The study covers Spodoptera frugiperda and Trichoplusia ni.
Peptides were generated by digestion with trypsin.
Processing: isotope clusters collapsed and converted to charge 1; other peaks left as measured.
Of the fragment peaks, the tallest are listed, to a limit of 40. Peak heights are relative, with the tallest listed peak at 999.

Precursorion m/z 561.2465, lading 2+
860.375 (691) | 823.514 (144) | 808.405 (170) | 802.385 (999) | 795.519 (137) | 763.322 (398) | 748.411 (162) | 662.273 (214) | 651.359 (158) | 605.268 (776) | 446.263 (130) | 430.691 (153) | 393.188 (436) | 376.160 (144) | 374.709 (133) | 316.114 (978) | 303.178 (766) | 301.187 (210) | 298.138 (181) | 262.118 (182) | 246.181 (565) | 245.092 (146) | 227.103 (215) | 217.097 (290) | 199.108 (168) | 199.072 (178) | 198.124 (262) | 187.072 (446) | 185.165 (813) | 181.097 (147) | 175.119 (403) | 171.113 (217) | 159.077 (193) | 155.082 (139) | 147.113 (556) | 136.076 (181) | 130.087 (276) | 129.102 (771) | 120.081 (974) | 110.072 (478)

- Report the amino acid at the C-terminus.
  Arginine, written R.

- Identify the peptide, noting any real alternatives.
  * FNPTEDDQR: very high, 99%

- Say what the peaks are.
  120.081 imm F, 175.119 y1, 245.092 b2-NH3, 262.118 b2, 303.178 y2, 430.691 y7^2+, 662.273 y5, 763.322 y6, 860.375 y7

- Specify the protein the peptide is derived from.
  alpha-glucosidase (LOC118275538, A0A9R0EUG7, Spodoptera frugiperda), residues 545 to 553 (shared; other genes: 1).

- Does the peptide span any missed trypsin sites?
  No missed cleavages.

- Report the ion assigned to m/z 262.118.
  At m/z 262.118: b2, corresponding to the first 2 residues (FN), charge 1+.